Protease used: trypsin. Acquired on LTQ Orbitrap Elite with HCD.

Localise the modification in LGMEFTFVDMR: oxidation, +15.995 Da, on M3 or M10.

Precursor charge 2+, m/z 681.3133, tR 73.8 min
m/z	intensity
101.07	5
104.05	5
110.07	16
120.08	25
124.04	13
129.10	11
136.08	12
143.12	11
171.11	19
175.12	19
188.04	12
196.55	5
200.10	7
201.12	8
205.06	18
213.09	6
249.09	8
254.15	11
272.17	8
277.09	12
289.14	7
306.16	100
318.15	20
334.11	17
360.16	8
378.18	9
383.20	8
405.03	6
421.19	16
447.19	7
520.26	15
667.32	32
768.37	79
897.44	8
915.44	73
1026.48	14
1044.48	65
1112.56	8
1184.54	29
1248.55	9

M3 bears the modification, and the peptide is LGM[+15.9949]EFTFVDMR. There is a fit between y2 at 306.16, y6 at 768.37 and y7 at 915.44 and M3, and none between y2 at 306.16, y6 at 768.37 and y7 at 915.44 and M10.

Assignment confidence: 0.99
Assignments: 175.12: y1; 306.16: y2; 421.19: y3; 520.26: y4; 667.32: y5; 768.37: y6; 915.44: y7; 1044.48: y8; 1248.55: y10; 171.11: b2; 318.15: b3; 447.19: b4; 289.14: y2-NH3; 897.44: y7-H2O; 1026.48: y8-H2O; 1184.54: y10-CH4SO; 254.15: b3-CH4SO; 383.20: b4-CH4SO; 143.12: a2; 205.06: int(GM[+15.9949]); 249.09: int(M[+15.9949]E-CO); 277.09: int(M[+15.9949]E); 334.11: int(GM[+15.9949]E); 104.05: immonium M; 120.08: immonium F